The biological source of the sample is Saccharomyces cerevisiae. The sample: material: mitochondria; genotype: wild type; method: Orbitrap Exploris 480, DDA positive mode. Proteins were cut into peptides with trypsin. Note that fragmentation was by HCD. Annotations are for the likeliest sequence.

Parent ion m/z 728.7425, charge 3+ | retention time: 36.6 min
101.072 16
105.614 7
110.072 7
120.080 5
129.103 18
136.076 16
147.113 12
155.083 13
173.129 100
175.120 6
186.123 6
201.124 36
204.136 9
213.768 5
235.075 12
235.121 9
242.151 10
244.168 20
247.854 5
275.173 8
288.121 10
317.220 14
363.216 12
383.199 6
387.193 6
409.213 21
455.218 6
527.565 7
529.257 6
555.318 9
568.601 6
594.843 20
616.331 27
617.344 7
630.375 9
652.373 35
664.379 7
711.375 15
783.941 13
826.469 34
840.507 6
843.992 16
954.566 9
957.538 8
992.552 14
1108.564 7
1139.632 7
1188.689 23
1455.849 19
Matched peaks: 147.113 [y1 +K] | 204.136 [y2 +G] | 317.220 [y3 +L] | 616.331 [y6 +PSD] | 826.469 [y8 +PL] | 954.566 [y9 +K] | 1188.689 [y11 +PH] | 594.843 [y11^2] | 1455.849 [y14 +PGL] | 992.552 [y19^2] | 201.124 [b2 +TV] | 387.193 [b4 +AD] | 129.103 [y1-H2O] | 186.123 [y2-H2O] | 783.941 [y15-NH3^2] | 711.375 [b7-H2O] | 173.129 [a2] | 244.168 [a3] | 155.083 [PG internal] | 235.121 [PH internal] | 242.151 [LQ internal] | 288.121 [ADT internal] | 363.216 [PHK internal] | 630.375 [PGLPHK internal] | 101.072 [Imm-Q] | 110.072 [Imm-H]
Top hit: TVADTLQPGLPHKPLPSDLGK (99%)
Chemical formula: C98H162N26O30; Precursor error: +4.9 ppm; Share of listed intensity explained: 69%; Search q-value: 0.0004; Protein: Succinate dehydrogenase [ubiquinone] flavoprotein subunit, mitochondrial (SDH1, Q00711); Residues: 463-483; Termini: one end was not made by the enzyme